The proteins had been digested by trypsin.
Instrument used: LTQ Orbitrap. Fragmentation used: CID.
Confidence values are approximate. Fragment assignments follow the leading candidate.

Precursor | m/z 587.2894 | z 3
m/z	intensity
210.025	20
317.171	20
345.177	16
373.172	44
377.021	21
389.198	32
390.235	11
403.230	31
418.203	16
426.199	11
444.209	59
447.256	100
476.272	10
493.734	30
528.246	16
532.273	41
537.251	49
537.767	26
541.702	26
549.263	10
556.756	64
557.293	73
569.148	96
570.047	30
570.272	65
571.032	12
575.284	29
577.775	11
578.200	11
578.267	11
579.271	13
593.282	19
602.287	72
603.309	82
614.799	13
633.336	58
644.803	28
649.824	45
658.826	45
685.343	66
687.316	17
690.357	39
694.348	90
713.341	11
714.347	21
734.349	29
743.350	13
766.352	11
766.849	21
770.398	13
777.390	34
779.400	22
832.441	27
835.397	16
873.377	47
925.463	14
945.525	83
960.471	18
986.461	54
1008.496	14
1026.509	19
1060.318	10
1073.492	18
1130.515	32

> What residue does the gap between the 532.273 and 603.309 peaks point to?
For a gap of 71.036, the match is alanine (A), with residue mass 71.037.

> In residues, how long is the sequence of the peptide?
Number of residues: 18.

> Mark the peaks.
694.348: y14^2+ | 603.309: y6 | 557.293: b6 | 602.287: y12^2+ | 685.343: y14-H2O^2+ | 444.209: b5 | 649.824: y13-H2O^2+ | 658.826: y13^2+ | 373.172: b4 | 532.273: y5 | 403.230: y4 | 734.349: y7 | 537.767: y11^2+ | 779.400: y16^2+ | 1026.509: b11 | 593.282: y12-H2O^2+ | 835.397: y8 | 418.203: y8^2+ | 345.177: a4 | 925.463: b10 | 1008.496: b11-H2O | 770.398: y16-H2O^2+ | 426.199: b5-H2O

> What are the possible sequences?
#1 DSGLAIEPAATMAEGAQK (99%)

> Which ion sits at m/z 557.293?
The peak at m/z 557.293 is the ion b6, which here means the first 6 residues (DSGLAI), charge 1+.

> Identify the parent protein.
Succinate--CoA ligase [ADP-forming] subunit beta (sucC, P66871), residues 363 to 380.

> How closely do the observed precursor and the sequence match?
Calculated m/z 587.2892 implies an error of +0.3 ppm.